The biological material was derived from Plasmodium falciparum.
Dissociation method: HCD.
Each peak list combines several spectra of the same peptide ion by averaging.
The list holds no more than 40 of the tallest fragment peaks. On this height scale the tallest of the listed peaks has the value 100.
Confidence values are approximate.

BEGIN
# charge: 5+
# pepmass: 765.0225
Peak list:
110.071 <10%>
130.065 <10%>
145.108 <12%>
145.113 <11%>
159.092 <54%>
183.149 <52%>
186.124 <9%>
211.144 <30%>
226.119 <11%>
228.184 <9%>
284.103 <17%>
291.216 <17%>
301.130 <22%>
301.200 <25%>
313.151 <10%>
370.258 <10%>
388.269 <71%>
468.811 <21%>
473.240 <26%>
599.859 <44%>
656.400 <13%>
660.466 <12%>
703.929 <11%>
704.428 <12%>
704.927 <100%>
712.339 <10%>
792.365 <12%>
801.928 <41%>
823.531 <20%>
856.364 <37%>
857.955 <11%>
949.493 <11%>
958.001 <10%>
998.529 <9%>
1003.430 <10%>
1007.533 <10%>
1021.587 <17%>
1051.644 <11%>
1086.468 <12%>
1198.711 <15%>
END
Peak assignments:
291.216 → y_1 +K[iTRAQ4plex]
388.269 → y_2 +P
660.466 → y_3 +K[iTRAQ4plex]
823.531 → y_4 +Y
468.811 → y_5^2 +I
1051.644 → y_6 +D
1198.711 → y_7 +F
599.859 → y_7^2
656.400 → y_8^2 +I
704.927 → y_9^2 +P
856.364 → b_6
1003.430 → b_7 +F
801.928 → b_11^2
958.001 → b_14^2 +PQS
1007.533 → b_15^2 +V
370.258 → y_2-18
186.124 → y_2-17^2
792.365 → b_6-64
1086.468 → b_8-18
949.493 → b_14-17^2
998.529 → b_15-18^2
183.149 → int(PI-28)
211.144 → int(PI)
226.119 → int(PQ)
301.130 → int(WN)
313.151 → int(PQS)
473.240 → int(PIFD)
712.339 → int(PQSVWN)
159.092 → Imm-W
145.108 → whole tag
Proposed peptide: [iTRAQ4plex]-FM[Oxidation]TNSDFTLIK[iTRAQ4plex]PQSVWNVPIFDIYK[iTRAQ4plex]PK[iTRAQ4plex], 99%
Mods: an iTRAQ 4-plex tag on the N-terminus, oxidation on M2, an iTRAQ 4-plex tag on K11, an iTRAQ 4-plex tag on K25 and an iTRAQ 4-plex tag on K27 | Theoretical neutral mass: 3820.0761 Da | Explained intensity: 84% | Protein: High molecular weight rhoptry protein 3 (RhopH3, Q8I395) | Taxon: Plasmodium falciparum | Residues whose order the peaks leave open: F1-D6, T8-K11, P12-S14, W16-V18